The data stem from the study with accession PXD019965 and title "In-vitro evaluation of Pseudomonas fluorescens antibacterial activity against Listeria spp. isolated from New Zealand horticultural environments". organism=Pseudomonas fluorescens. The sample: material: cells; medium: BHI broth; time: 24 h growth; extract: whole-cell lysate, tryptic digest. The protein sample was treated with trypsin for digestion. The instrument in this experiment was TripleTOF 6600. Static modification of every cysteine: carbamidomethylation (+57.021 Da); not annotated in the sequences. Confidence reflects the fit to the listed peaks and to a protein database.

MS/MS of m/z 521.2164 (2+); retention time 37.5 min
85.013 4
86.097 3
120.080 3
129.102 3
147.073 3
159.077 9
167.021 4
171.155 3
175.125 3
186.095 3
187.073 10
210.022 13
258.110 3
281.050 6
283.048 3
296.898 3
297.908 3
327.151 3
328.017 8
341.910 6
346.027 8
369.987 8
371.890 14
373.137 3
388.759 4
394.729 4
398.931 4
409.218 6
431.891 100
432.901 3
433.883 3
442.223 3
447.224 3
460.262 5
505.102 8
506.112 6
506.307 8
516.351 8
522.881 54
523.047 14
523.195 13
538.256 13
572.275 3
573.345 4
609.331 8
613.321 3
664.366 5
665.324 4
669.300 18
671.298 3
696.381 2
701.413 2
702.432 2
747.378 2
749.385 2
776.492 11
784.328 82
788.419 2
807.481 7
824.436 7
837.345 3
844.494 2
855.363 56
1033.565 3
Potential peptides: {"DAADMEYAR": "very high"}
PTMs: none | Molecular formula: C42H64N12O17S | Intensity explained: 33% | Cleavages seen: 5 of 8 | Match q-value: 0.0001 | Neutral mass: 1040.418 Da | Residues the ladder does not order: D1-A2, Y7-R9
Fragment annotation:
85.013 4 unknown
86.097 3 unknown
120.080 3 unknown
129.102 3 unknown
147.073 3 unknown
159.077 9 a2
167.021 4 unknown
171.155 3 unknown
175.125 3 unknown
186.095 3 unknown
187.073 10 b2
210.022 13 unknown
258.110 3 b3
281.050 6 unknown
283.048 3 unknown
296.898 3 unknown
297.908 3 unknown
327.151 3 unknown
328.017 8 unknown
341.910 6 unknown
346.027 8 unknown
369.987 8 unknown
371.890 14 unknown
373.137 3 b4
388.759 4 unknown
394.729 4 unknown
398.931 4 unknown
409.218 6 y3
431.891 100 unknown
432.901 3 unknown
433.883 3 unknown
442.223 3 unknown
447.224 3 unknown
460.262 5 unknown
505.102 8 unknown
506.112 6 unknown
506.307 8 unknown
516.351 8 unknown
522.881 54 unknown
523.047 14 unknown
523.195 13 unknown
538.256 13 y4
572.275 3 unknown
573.345 4 unknown
609.331 8 unknown
613.321 3 unknown
664.366 5 unknown
665.324 4 unknown
669.300 18 y5
671.298 3 unknown
696.381 2 unknown
701.413 2 unknown
702.432 2 unknown
747.378 2 unknown
749.385 2 unknown
776.492 11 unknown
784.328 82 y6
788.419 2 unknown
807.481 7 unknown
824.436 7 unknown
837.345 3 y7-18
844.494 2 unknown
855.363 56 y7
1033.565 3 unknown